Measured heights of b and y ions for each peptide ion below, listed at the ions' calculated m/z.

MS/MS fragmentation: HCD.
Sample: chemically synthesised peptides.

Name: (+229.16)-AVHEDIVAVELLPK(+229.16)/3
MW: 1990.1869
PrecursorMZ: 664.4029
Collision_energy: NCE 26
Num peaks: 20
237.168 3 y2++
376.276 4 y1
391.206 10 b5++
447.748 18 b6++
473.328 100 y2
497.282 25 b7++
532.801 55 b8++
582.335 25 b9++
586.413 18 y3
646.856 97 b10++
699.497 10 y4
703.398 31 b11++
759.940 2 b12++
781.404 1 b5
828.539 8 y5
894.488 2 b6
927.608 4 y6
993.557 3 b7
998.645 3 y7
1064.594 2 b8

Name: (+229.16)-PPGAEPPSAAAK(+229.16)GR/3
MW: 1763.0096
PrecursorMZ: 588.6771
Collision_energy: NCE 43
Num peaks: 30
175.119 36 y1
232.140 7 y2
295.203 1 y3++
327.223 7 b1
330.721 4 y4++
366.240 4 y5++
401.758 5 y6++
424.276 2 b2
445.274 4 y7++
481.297 28 b3
493.801 41 y8++
542.327 100 y9++
552.334 58 b4
606.849 2 y10++
642.367 3 y11++
660.435 6 y4
670.878 4 y12++
681.377 87 b5
719.404 17 y13++
731.473 9 y5
778.430 2 b6
795.456 3 b13++
802.510 7 y6
889.542 12 y7
986.594 26 y8
1083.647 48 y9
1212.690 4 y10
1283.727 3 y11
1340.748 4 y12
1437.801 16 y13

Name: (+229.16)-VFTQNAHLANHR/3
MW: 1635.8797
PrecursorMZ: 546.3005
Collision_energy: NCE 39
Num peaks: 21
175.119 58 y1
312.178 10 y2
329.239 32 b1
374.204 22 y6++
409.723 5 y7++
426.221 13 y3
476.307 38 b2
497.258 80 y4
514.280 20 b7++
570.822 8 b8++
577.355 38 b3
606.340 5 b9++
610.342 100 y5
663.362 6 b10++
705.413 52 b4
747.401 41 y6
818.438 15 y7
819.456 55 b5
890.493 46 b6
932.481 14 y8
1060.540 3 y9

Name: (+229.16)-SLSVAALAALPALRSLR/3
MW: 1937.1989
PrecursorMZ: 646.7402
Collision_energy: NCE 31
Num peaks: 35
175.119 68 y1
266.172 1 y4++
288.203 4 y2
317.202 14 b1
375.235 8 y3
406.759 39 y7++
430.286 10 b2
463.301 13 y8++
498.819 8 y9++
517.318 8 b3
531.336 1 y4
534.338 10 y10++
590.880 8 y11++
616.387 14 b4
626.398 6 y12++
644.420 2 y5
661.917 14 y13++
687.424 29 b5
711.451 10 y14++
715.457 5 y6
754.967 27 y15++
758.461 87 b6
782.493 12 b14++
811.509 21 y16++
812.510 100 y7
826.009 14 b15++
871.545 21 b7
882.551 77 b16++
925.594 12 y8
942.582 18 b8
996.631 13 y9
1013.619 38 b9
1067.668 7 y10
1126.703 11 b10
1180.752 2 y11

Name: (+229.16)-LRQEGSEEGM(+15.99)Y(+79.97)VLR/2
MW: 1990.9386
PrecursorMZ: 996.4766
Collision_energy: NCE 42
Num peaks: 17
175.119 100 y1
288.203 17 y2
343.254 19 b1
387.271 10 y3
499.355 22 b2
515.280 7 b7++
579.801 12 b8++
608.312 24 b9++
627.414 5 b3
630.301 9 y4
681.830 6 b10++
756.457 15 b4
813.478 4 b5
900.510 4 b6
1029.553 10 b7
1158.595 8 b8
1215.617 4 b9

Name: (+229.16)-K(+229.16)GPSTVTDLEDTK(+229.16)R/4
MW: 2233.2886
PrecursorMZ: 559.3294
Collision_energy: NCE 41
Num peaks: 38
175.119 29 y1
266.692 3 y2++
294.218 8 b1++
317.216 63 y3++
322.728 9 b2++
371.255 1 b3++
374.729 24 y4++
414.771 12 b4++
439.251 3 y5++
465.295 36 b5++
495.793 64 y6++
514.829 19 b6++
553.306 4 y7++
565.353 10 b7++
587.428 3 b1
603.830 6 y8++
622.866 100 b8++
633.424 6 y3
644.450 2 b2
653.364 4 y9++
679.408 12 b9++
687.400 11 b13+++
703.888 4 y10++
743.930 5 b10++
747.404 3 y11++
748.451 4 y4
795.930 4 y12++
801.443 12 b11++
824.441 14 y13++
877.494 3 y5
990.578 6 y6
1028.651 1 b6
1105.605 3 y7
1206.653 6 y8
1244.725 2 b8
1305.721 2 y9
1590.854 1 y12
1647.875 2 y13

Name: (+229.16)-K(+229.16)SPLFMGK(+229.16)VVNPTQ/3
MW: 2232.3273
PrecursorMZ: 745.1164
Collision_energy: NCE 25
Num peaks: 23
147.076 23 y1
248.124 6 y2
294.218 3 b1++
337.734 5 b2++
345.177 66 y3
442.802 13 b4++
459.220 29 y4
516.336 20 b5++
558.288 4 y5
581.857 16 b6++
587.428 1 b1
601.842 3 y9++
610.367 4 b7++
657.357 3 y6
674.460 3 b2
788.996 13 b8++
838.530 23 b9++
888.065 58 b10++
945.086 100 b11++
1044.136 18 b13++
1071.636 5 y8
1202.677 5 y9
1349.745 3 y10

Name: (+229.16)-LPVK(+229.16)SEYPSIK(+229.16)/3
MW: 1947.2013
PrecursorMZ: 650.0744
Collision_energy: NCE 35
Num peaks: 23
337.226 5 y4++
343.254 55 b1
376.276 22 y1
418.758 1 y5++
440.307 2 b2
448.820 7 b4++
489.360 7 y2
492.336 4 b5++
539.375 3 b3
556.858 40 b6++
576.392 8 y3
638.389 36 b7++
673.445 49 y4
686.916 2 b8++
705.424 8 y8++
730.432 8 b9++
754.958 2 y9++
786.974 4 b10++
803.484 100 y10++
836.508 15 y5
965.551 3 y6
1052.583 5 y7
1112.708 2 b6

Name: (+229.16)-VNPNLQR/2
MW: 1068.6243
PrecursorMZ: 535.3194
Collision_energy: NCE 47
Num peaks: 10
175.119 66 y1
303.178 9 y2
329.239 36 b1
416.262 4 y3
443.282 100 b2
540.334 5 b3
627.357 21 y5
654.377 36 b4
741.400 13 y6
767.461 5 b5

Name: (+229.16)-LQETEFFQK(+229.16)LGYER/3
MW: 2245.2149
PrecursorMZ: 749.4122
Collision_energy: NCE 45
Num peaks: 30
175.119 100 y1
304.162 10 y2
343.254 77 b1
467.225 8 y3
471.313 57 b2
497.798 2 y6++
524.246 34 y4
561.827 3 y7++
600.355 57 b3
637.330 27 y5
701.403 38 b4
708.896 6 y9++
773.417 2 y10++
805.453 5 b9++
823.941 2 y11++
830.446 73 b5
888.462 2 y12++
890.506 2 b11++
952.491 3 y13++
977.514 35 b6
994.588 9 y6
1036.559 2 b13++
1122.647 7 y7
1124.583 13 b7
1252.641 11 b8
1269.715 14 y8
1416.784 7 y9
1545.826 4 y10
1646.874 4 y11
1775.917 2 y12

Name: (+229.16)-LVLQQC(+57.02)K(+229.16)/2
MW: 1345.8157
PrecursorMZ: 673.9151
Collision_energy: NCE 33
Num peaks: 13
343.254 100 b1
376.276 26 y1
396.715 2 y4++
442.323 91 b2
536.306 39 y2
555.407 44 b3
664.365 48 y3
683.465 37 b4
792.424 38 y4
811.524 15 b5
905.508 47 y5
971.555 5 b6
1004.576 35 y6

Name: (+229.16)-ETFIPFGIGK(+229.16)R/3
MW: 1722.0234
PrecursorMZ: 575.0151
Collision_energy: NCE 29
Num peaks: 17
175.119 54 y1
266.692 2 y2++
295.203 12 y3++
351.745 15 y4++
359.213 63 b1
380.256 22 y5++
453.790 3 y6++
460.260 22 b2
502.316 100 y7++
558.858 11 y8++
589.398 5 y3
607.329 27 b3
632.392 10 y9++
682.916 39 y10++
720.413 43 b4
759.504 3 y5
774.963 16 b10++